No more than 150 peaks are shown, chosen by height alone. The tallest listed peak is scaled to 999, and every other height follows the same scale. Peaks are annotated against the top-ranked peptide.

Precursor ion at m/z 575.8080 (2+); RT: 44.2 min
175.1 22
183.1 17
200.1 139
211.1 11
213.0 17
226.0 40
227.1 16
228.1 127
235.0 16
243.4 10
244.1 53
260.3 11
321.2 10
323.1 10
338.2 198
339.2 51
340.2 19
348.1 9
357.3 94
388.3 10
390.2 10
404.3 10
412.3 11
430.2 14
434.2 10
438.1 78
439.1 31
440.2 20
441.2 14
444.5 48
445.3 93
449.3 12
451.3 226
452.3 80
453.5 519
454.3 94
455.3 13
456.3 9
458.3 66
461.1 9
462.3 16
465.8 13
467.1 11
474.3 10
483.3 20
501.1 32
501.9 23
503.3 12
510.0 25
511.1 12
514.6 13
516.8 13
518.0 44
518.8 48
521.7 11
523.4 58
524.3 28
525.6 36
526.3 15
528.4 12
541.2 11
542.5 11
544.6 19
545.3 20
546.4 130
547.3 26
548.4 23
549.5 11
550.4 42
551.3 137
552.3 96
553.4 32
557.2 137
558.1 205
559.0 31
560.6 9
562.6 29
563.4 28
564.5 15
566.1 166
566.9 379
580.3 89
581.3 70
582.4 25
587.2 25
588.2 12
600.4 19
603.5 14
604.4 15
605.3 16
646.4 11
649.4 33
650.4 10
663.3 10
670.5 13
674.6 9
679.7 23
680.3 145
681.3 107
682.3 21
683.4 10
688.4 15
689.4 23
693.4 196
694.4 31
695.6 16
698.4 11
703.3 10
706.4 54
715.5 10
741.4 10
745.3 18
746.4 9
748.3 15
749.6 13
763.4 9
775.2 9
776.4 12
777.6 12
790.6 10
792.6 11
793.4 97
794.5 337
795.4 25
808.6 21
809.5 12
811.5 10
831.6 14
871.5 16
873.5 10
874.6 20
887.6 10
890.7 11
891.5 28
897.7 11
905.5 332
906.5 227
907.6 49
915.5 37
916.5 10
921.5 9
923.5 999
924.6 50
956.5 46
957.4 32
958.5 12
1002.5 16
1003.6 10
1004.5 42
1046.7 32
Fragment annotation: 445.3 y4, 546.4 y5 +T, 693.4 y6 +F, 794.5 y7 +T, 923.5 y8 +E, 518.8 y9^2 +I, 228.1 b2 +NI, 357.3 b3 +E, 458.3 b4 +T, 706.4 b6 +FT, 891.5 b8 +GQ, 1004.5 b9 +L, 905.5 y8-H2O, 453.5 y8-H2O^2, 587.2 b5-H2O, 689.4 b6-NH3, 200.1 a2, 566.9 precursor-H2O^2, 547.3 y5+i, 588.2 b5-H2O+i, 694.4 y6+i, 795.4 y7+i, 924.6 y8+i
Peptide call: NIETFTGQLK (99%)
Modified residues: none; Elemental formula: C51H83N13O17; Monoisotopic mass: 1149.6030 Da; Share of listed intensity explained: 47%; Protein: Leucine--tRNA ligase (leuS, A0A1M6BID4); Protein positions: 104-113

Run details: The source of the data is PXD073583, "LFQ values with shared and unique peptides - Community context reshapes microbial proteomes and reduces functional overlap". Recorded for this sample: medium: YCFA medium. Proteolysis was carried out with trypsin. Precursors were fragmented using CID. Fragment m/z values are accurate only to about 0.5.